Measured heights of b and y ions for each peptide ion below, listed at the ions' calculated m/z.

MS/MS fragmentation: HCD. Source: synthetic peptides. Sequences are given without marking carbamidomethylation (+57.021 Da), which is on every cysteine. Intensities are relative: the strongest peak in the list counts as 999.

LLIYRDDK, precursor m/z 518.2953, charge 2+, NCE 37
(147.113 100) (y1)
(227.175 350) (b2)
(262.140 210) (y2)
(340.259 20) (b3)
(377.167 30) (y3)
(405.211 70) (y6 2+)
(461.753 80) (y7 2+)
(533.268 60) (y4)
(659.424 30) (b5)
(696.331 519) (y5)
(774.451 140) (b6)
(809.415 999) (y6)
(889.478 50) (b7)
(922.499 320) (y7)

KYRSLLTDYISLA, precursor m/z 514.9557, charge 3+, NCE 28
(203.139 306) (y2)
(290.171 67) (y3)
(431.761 13) (b7 2+)
(489.274 213) (b8 2+)
(570.806 853) (b9 2+)
(627.348 519) (b10 2+)
(670.864 999) (b11 2+)
(727.406 146) (b12 2+)
(761.467 40) (b6)
(862.515 13) (b7)
(977.541 40) (b8)
(1140.605 53) (b9)

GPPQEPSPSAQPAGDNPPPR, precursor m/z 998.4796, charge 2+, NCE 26
(466.277 400) (y4)
(509.235 999) (b5)
(580.320 400) (y5)
(744.365 200) (y15 2+)
(920.458 599) (y9)
(921.442 599) (y18 2+)
(1076.501 400) (b11)
(1303.639 200) (y13)
(1487.724 799) (y15)

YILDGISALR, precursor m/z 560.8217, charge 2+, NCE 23
(175.119 10) (y1)
(277.155 500) (b2)
(359.240 20) (y3)
(390.239 70) (b3)
(422.748 60) (y8 2+)
(446.272 140) (y4)
(479.290 20) (y9 2+)
(505.266 60) (b4)
(559.356 30) (y5)
(562.287 20) (b5)
(616.378 160) (y6)
(675.371 30) (b6)
(731.405 320) (y7)
(844.489 999) (y8)
(957.573 30) (y9)

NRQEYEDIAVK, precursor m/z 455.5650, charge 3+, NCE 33
(147.113 350) (y1)
(200.109 20) (b3 2+)
(215.655 10) (y4 2+)
(246.181 260) (y2)
(264.630 50) (b4 2+)
(271.151 210) (b2)
(317.218 340) (y3)
(399.210 280) (b3)
(419.221 10) (y7 2+)
(430.302 210) (y4)
(528.253 999) (b4)
(545.329 300) (y5)
(674.372 260) (y6)
(691.316 160) (b5)
(820.358 20) (b6)
(837.435 50) (y7)
(935.385 80) (b7)

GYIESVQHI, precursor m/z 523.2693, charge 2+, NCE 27
(132.102 50) (y1)
(221.092 529) (b2)
(269.161 390) (y2)
(334.176 210) (b3)
(397.219 140) (y3)
(413.227 150) (y7 2+)
(463.219 40) (b4)
(496.288 120) (y4)
(583.320 699) (y5)
(712.362 999) (y6)
(825.446 490) (y7)

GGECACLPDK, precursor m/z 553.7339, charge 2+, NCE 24
(115.050 140) (b2)
(147.113 70) (y1)
(244.093 160) (b3)
(262.140 60) (y2)
(359.193 999) (y3)
(404.123 160) (b4)
(432.191 300) (y7 2+)
(472.277 240) (y4)
(475.161 130) (b5)
(496.712 150) (y8 2+)
(525.223 80) (y9 2+)
(632.307 450) (y5)
(635.191 90) (b6)
(703.344 589) (y6)
(748.275 280) (b7)
(845.328 30) (b8)
(863.375 559) (y7)
(992.418 30) (y8)

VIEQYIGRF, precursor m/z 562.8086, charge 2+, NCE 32
(166.086 599) (y1)
(213.160 285) (b2)
(342.202 57) (b3)
(379.209 342) (y3)
(492.293 228) (y4)
(655.356 371) (y5)
(783.415 371) (y6)
(912.457 999) (y7)
(1025.542 143) (y8)

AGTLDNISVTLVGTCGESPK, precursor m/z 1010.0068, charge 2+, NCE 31
(147.113 40) (y1)
(230.114 180) (b3)
(244.166 160) (y2)
(331.198 210) (y3)
(343.198 20) (b4)
(458.225 140) (b5)
(460.240 30) (y4)
(517.262 130) (y5)
(572.267 110) (b6)
(677.292 180) (y6)
(685.352 180) (b7)
(772.384 40) (b8)
(778.340 120) (y7)
(835.361 829) (y8)
(934.430 420) (y9)
(1047.514 310) (y10)
(1148.562 739) (y11)
(1184.652 10) (b12)
(1247.630 250) (y12)
(1334.662 999) (y13)
(1447.746 130) (y14)
(1561.789 100) (y15)
(1676.816 80) (y16)

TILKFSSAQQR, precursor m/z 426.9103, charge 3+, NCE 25
(175.119 50) (y1)
(215.139 280) (b2)
(216.122 10) (y3 2+)
(251.640 20) (y4 2+)
(303.178 110) (y2)
(412.206 10) (y7 2+)
(431.236 250) (y3)
(476.254 310) (y8 2+)
(502.273 150) (y4)
(532.796 999) (y9 2+)
(589.305 100) (y5)
(589.338 50) (y10 2+)
(676.337 240) (y6)
(690.419 10) (b6)
(777.451 20) (b7)
(823.406 579) (y7)
(951.501 20) (y8)

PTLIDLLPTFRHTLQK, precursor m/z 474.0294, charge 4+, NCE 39
(147.113 260) (y1)
(199.108 410) (b2)
(275.171 140) (y2)
(312.192 390) (b3)
(344.198 10) (y8 3+)
(376.549 80) (y9 3+)
(388.255 70) (y3)
(391.735 10) (y6 2+)
(414.244 10) (y10 3+)
(425.276 160) (b4)
(465.269 50) (y7 2+)
(489.303 60) (y4)
(515.793 190) (y8 2+)
(540.303 999) (b5)
(564.320 629) (y9 2+)
(620.862 20) (y10 2+)
(653.387 140) (b6)
(782.463 70) (y6)
(791.459 10) (y13 2+)
(929.532 80) (y7)
(1030.579 80) (y8)
(1127.632 30) (y9)

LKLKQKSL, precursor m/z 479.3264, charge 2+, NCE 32
(132.102 190) (y1)
(219.134 350) (y2)
(242.186 689) (b2)
(347.229 260) (y3)
(355.270 200) (b3)
(358.737 30) (y6 2+)
(413.779 340) (b7 2+)
(422.784 949) (y7 2+)
(475.287 240) (y4)
(483.365 70) (b4)
(603.382 569) (y5)
(611.424 120) (b5)
(716.466 999) (y6)
(739.519 180) (b6)
(826.551 30) (b7)
(844.561 310) (y7)